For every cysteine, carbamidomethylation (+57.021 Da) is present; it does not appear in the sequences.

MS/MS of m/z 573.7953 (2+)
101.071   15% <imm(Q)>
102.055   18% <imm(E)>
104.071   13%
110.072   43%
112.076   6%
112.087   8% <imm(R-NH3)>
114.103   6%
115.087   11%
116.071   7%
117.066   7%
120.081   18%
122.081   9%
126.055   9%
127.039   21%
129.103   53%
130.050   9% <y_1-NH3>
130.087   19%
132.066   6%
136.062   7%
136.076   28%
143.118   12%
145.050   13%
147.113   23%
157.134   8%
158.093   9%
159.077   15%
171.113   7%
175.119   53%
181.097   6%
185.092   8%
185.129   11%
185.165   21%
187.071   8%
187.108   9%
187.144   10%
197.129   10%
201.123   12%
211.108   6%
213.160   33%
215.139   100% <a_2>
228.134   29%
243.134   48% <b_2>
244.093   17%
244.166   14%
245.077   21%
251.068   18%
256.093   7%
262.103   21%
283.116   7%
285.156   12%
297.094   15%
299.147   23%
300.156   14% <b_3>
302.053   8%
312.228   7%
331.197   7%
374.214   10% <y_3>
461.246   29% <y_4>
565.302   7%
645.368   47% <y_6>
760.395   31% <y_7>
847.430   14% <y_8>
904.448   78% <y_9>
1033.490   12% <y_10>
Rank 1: LEGSDALSARQ
Match probability: 0.99
Other contenders: none
Chemical formula: C46H79N15O19
Precursor error: +7.3 ppm
Share of listed intensity explained: 37%
Cleavages seen: 7 of 10

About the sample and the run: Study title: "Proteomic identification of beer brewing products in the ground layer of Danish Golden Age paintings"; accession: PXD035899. Sample conditions: material: painting ground layer (canvas). enzyme=trypsin. Instrument: Q Exactive HF; fragmentation: HCD.